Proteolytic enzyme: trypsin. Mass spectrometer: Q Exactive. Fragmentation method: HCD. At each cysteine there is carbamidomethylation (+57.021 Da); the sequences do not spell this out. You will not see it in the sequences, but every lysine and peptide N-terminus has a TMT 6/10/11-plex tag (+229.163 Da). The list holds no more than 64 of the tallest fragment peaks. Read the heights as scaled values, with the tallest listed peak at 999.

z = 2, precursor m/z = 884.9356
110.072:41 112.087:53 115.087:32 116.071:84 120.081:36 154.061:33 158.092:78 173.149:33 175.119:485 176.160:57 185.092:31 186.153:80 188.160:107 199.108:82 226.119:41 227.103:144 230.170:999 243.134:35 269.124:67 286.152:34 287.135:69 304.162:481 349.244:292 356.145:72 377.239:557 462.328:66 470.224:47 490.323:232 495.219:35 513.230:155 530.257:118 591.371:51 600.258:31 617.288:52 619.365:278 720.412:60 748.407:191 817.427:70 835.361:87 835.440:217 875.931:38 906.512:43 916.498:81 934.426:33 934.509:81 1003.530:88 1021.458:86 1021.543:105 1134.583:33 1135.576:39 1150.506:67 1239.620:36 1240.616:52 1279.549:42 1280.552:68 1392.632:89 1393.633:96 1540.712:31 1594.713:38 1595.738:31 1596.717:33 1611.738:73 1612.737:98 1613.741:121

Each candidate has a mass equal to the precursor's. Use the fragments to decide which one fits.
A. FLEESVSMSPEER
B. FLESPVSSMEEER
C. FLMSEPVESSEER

Select A (FLEESVSMSPEER). Match counts for b and y ions: 18 for A, 8 for B and 7 for C.

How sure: 99%
Explained peaks:
m/z 112.087: imm R-NH3
m/z 120.081: imm F
m/z 158.092: y1-NH3
m/z 175.119: y1
m/z 185.092: SP internal
m/z 199.108: PE-CO internal
m/z 227.103: PE internal
m/z 230.170: cleaved tag
m/z 243.134: LE internal
m/z 286.152: y2-H2O
m/z 287.135: y2-NH3
m/z 304.162: y2
m/z 349.244: a1
m/z 356.145: PEE internal
m/z 377.239: b1
m/z 462.328: a2
m/z 490.323: b2
m/z 513.230: y4-NH3
m/z 530.257: y4
m/z 591.371: a3
m/z 600.258: y5-NH3
m/z 617.288: y5
m/z 619.365: b3
m/z 720.412: a4
m/z 748.407: b4
m/z 817.427: b5-H2O
m/z 835.361: y7
m/z 835.440: b5
m/z 875.931: precursor-H2O²⁺
m/z 906.512: a6
m/z 916.498: b6-H2O
m/z 934.426: y8
m/z 934.509: b6
m/z 1003.530: b7-H2O
m/z 1021.458: y9
m/z 1021.543: b7
m/z 1150.506: y10
m/z 1239.620: b9
m/z 1240.616: b9 iso1
m/z 1279.549: y11
m/z 1392.632: y12
m/z 1393.633: y12 iso1